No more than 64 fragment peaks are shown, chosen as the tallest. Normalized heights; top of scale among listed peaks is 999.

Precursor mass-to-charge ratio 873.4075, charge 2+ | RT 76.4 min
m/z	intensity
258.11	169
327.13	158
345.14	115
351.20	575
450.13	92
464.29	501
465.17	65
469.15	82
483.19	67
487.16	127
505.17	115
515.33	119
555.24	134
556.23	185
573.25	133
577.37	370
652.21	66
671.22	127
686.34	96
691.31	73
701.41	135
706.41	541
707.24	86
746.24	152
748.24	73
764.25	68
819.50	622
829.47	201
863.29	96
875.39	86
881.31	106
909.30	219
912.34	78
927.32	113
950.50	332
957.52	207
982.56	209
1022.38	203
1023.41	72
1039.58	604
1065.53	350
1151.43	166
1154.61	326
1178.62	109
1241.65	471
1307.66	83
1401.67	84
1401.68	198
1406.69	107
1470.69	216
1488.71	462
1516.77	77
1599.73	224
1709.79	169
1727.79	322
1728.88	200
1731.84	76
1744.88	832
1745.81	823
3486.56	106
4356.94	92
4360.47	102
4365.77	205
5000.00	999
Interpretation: EQSC[+57.0215]SDGYLEIIGFK
Match confidence: firm
Modified residues: carbamidomethylation on C4 | Theoretical neutral mass: 1744.7978 Da | Share of listed intensity explained: 53% | Observed mass: 1744.800 Da | Stretches of unproven order: E1-Q2, G13-K15
Fragment assignments: b2 = 258.11, b3-H2O = 327.13, b3 = 345.14, y3 = 351.20, internal SC[+57.0215]SD = 450.13, y4 = 464.29, b4-H2O = 487.16, b4 = 505.17, y5 = 577.37, y6 = 706.41, b6 = 707.24, b7-H2O = 746.24, b7 = 764.25, y7 = 819.50, b8-H2O = 909.30, b8 = 927.32, y8 = 982.56, b9-H2O = 1022.38, y9 = 1039.58, b10-H2O = 1151.43, y10 = 1154.61, y11 = 1241.65, y12 = 1401.67, y13-H2O = 1470.69, y13 = 1488.71, p = 1745.81
Further peaks fit a co-eluting peptide: GLGIGDNYQQWNLLR [z=2] - y4 = 515.33, y5 = 701.41, y6 = 829.47, y7 = 957.52, y11 = 1406.69

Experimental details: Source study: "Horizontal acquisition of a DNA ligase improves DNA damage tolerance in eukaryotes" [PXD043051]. The sample analysed here came from Adineta vaga. Conditions of this sample: material: whole animal soluble protein extract. Proteins were digested with trypsin. Data acquired on timsTOF Pro.